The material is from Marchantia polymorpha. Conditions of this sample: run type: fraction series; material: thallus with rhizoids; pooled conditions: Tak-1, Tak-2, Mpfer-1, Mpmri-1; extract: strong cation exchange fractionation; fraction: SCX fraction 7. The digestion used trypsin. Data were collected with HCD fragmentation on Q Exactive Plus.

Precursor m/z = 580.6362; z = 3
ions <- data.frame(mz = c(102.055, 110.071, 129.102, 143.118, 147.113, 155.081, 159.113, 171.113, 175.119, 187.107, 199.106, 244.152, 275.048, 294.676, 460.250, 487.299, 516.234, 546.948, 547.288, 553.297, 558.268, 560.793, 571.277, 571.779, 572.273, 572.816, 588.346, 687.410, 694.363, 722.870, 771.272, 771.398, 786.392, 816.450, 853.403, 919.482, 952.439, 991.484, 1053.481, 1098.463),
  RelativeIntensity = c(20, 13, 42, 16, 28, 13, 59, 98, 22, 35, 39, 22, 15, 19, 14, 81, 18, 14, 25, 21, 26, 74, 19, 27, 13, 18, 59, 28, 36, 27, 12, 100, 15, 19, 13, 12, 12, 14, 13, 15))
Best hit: TPPGPGTSTGAEVTPSRK
Confidence in the match: 99%
Other contenders: none close
Mods: none
Error: +1.0 ppm
Bond coverage: 10 of 17
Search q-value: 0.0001
Protein match: Uncharacterized protein (AXG93_4751s1330, A0A176VHF4)
Residues: 952-969
Measured neutral mass: 1738.887 Da
Stretches of unproven order: P5-G10, P15-R17
Peak identities: [(102.06, "imm(E)"), (129.10, "y1-H2O+"), (147.11, "y1+"), (155.08, "internal PG"), (171.11, "a2+"), (199.11, "b2+"), (244.15, "y4++"), (294.68, "y5++"), (487.30, "y4+"), (546.95, "y17+++"), (588.35, "y5+"), (687.41, "y6+"), (694.36, "y14++"), (722.87, "y15++"), (771.40, "y16++"), (816.45, "y7+"), (853.40, "b10+"), (1053.48, "b12+")]